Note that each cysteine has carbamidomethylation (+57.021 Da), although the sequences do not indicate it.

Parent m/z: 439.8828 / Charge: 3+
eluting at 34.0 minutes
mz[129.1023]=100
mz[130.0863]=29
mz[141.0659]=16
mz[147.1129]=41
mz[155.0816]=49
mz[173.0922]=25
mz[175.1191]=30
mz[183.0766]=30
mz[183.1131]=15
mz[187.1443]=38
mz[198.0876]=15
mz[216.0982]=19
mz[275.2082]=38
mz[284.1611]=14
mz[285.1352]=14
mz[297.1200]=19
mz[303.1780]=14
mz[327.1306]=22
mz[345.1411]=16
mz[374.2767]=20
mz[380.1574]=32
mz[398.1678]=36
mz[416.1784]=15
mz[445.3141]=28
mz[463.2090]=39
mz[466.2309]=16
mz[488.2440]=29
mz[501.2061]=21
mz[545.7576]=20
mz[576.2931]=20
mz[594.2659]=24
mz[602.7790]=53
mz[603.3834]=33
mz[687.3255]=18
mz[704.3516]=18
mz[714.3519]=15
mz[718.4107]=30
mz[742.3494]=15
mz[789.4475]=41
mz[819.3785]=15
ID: LNDRDQLCQR
Match confidence: 0.99
Chemical formula: C51H88N20O19S; Precursor error: +0.8 ppm; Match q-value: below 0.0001; Protein match: Phosphoribosylaminoimidazole-succinocarboxamide synthase (purC, Q8REV1); Protein positions: 74-83; Taxon: Fusobacterium nucleatum
Explained peaks:
mz[129.1023]=100 "unassigned"
mz[130.0863]=29 "unassigned"
mz[141.0659]=16 "unassigned"
mz[147.1129]=41 "unassigned"
mz[155.0816]=49 "unassigned"
mz[173.0922]=25 "unassigned"
mz[175.1191]=30 "y1"
mz[183.0766]=30 "unassigned"
mz[183.1131]=15 "unassigned"
mz[187.1443]=38 "unassigned"
mz[198.0876]=15 "unassigned"
mz[216.0982]=19 "unassigned"
mz[275.2082]=38 "unassigned"
mz[284.1611]=14 "unassigned"
mz[285.1352]=14 "unassigned"
mz[297.1200]=19 "unassigned"
mz[303.1780]=14 "y2"
mz[327.1306]=22 "unassigned"
mz[345.1411]=16 "unassigned"
mz[374.2767]=20 "unassigned"
mz[380.1574]=32 "unassigned"
mz[398.1678]=36 "unassigned"
mz[416.1784]=15 "unassigned"
mz[445.3141]=28 "unassigned"
mz[463.2090]=39 "y3"
mz[466.2309]=16 "unassigned"
mz[488.2440]=29 "y7^2+"
mz[501.2061]=21 "int NDRD"
mz[545.7576]=20 "y8^2+"
mz[576.2931]=20 "y4"
mz[594.2659]=24 "y9-NH3^2+"
mz[602.7790]=53 "y9^2+"
mz[603.3834]=33 "unassigned"
mz[687.3255]=18 "y5-NH3"
mz[704.3516]=18 "y5"
mz[714.3519]=15 "a6"
mz[718.4107]=30 "unassigned"
mz[742.3494]=15 "b6"
mz[789.4475]=41 "unassigned"
mz[819.3785]=15 "y6"
Likely also present: EANTIADGTAVKK (3+, m/z 439.91): y1 147.1129, y2 275.2082, y3 374.2767, b4 416.1784, y4 445.3141, y6 603.3834, y7 718.4107, y8 789.4475

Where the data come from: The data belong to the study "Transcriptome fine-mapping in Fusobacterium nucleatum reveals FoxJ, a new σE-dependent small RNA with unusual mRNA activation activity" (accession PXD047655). Source organism: Fusobacterium nucleatum subsp. nucleatum ATCC 23726. Protein digestion was performed with trypsin. Data were collected with HCD fragmentation on Orbitrap Fusion.